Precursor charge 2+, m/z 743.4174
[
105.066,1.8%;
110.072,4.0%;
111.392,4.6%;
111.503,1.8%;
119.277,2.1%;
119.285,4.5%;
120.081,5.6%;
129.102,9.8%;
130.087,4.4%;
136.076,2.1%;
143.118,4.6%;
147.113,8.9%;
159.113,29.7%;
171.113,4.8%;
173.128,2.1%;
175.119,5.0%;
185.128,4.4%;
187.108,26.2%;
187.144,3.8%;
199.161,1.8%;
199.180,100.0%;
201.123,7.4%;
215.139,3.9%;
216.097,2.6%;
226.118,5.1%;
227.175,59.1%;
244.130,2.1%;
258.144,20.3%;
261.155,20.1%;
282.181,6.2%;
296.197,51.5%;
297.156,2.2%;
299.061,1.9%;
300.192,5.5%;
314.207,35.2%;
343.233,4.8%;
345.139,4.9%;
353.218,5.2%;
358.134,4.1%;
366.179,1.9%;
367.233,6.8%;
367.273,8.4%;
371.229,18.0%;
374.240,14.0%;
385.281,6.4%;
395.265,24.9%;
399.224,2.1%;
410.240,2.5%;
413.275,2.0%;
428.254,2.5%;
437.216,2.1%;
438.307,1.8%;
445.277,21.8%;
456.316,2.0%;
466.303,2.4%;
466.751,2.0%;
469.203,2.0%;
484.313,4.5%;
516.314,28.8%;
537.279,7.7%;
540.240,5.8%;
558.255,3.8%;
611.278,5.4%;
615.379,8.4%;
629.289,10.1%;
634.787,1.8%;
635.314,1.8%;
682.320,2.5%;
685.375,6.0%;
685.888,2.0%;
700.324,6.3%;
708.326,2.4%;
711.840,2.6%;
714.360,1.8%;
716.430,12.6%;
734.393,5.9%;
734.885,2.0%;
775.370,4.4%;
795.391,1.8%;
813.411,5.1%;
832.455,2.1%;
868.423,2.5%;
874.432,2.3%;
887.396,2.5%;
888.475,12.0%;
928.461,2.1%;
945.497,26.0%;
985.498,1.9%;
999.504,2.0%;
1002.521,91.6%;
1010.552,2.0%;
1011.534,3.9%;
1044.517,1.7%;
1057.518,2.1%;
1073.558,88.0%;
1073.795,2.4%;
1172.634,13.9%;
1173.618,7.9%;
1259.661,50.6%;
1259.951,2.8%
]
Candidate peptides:
* LISVAGGGDTVAALNK (99%)
Chemical formula: C64H112N18O22
Explained intensity: 80%
Cleavages seen: 13 of 15
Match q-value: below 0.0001
From protein: Phosphoglycerate kinase (pgk, A1B3B8)
Measured neutral mass: 1484.820 Da
Residues the ladder does not order: G8-D9
Fragment assignments: 129.10 y1-H2O | 130.09 y1-NH3 | 143.12 VA-CO internal | 147.11 y1 | 159.11 SV-CO internal | 171.11 VA internal | 173.13 IS-CO internal | 185.13 AL internal | 187.11 SV internal | 199.18 a2 | 201.12 IS internal | 227.18 b2 | 244.13 y2-NH3 | 258.14 SVA internal | 261.16 y2 | 282.18 ISV-H2O internal | 296.20 b3-H2O | 300.19 ISV internal | 314.21 b3 | 371.23 ISVA internal | 374.24 y3 | 385.28 a4 | 395.27 b4-H2O | 413.28 b4 | 428.25 y4-NH3 | 445.28 y4 | 456.32 a5 | 466.30 b5-H2O | 484.31 b5 | 516.31 y5 | 537.28 y12(2+) | 615.38 y6 | 716.43 y7 | 888.48 y9 | 945.50 y10 | 985.50 y11-NH3 | 1002.52 y11 | 1073.56 y12 | 1172.63 y13 | 1259.66 y14

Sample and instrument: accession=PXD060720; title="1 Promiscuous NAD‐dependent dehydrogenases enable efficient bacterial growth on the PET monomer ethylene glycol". Organism of origin: Paracoccus denitrificans SD1. Recorded for this sample: material: cells. Proteins were proteolysed with trypsin. Fragmentation by HCD; spectra measured on Orbitrap Exploris 480.